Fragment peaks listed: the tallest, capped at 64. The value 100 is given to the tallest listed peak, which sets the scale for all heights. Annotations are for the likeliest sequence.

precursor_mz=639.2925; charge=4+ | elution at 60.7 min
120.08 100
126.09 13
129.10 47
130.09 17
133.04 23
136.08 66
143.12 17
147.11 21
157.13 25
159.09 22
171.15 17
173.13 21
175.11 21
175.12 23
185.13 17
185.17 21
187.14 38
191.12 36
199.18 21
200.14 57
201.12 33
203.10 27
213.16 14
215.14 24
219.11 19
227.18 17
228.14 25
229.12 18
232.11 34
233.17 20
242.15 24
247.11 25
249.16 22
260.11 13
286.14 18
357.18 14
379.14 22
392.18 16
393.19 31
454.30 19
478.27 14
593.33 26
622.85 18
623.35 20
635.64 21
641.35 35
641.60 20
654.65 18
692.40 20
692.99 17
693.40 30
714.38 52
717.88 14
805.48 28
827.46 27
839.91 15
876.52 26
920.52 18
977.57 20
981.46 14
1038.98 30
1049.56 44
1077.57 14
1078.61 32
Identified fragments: imm(F) (120.08), imm(C(cam)) (133.04), y_1 (175.12), a_2 (191.12), b_2 (219.11), b_3 (379.14), y_16^3 (635.64), y_17^3 (654.65), y_18^3 (692.99), y_14^2 (839.91), y_17^2 (981.46), y_18^2 (1038.98)
Rank 1: FAC(cam)VDGPEFDGHLVNFDEAMKR
ID confidence: 30%
Could also be: FAC(cam)VDGPEFDGHLVDFDQAMKR (prob. 30%)
Neutral mass: 2553.141 Da

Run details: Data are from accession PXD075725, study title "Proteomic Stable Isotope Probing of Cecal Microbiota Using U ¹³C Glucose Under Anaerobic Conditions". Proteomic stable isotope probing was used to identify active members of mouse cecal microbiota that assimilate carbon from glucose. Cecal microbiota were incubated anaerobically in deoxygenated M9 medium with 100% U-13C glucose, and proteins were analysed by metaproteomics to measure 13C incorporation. Recorded for this sample: organism: mouse cecal microbiota; treatment: 100% U-13C glucose labelling; medium: deoxygenated M9 medium with 0.3 g/L sodium thioglycolate; setting: anaerobic incubation. Proteolytic enzyme: trypsin. Instrument: Orbitrap Fusion Lumos, HCD.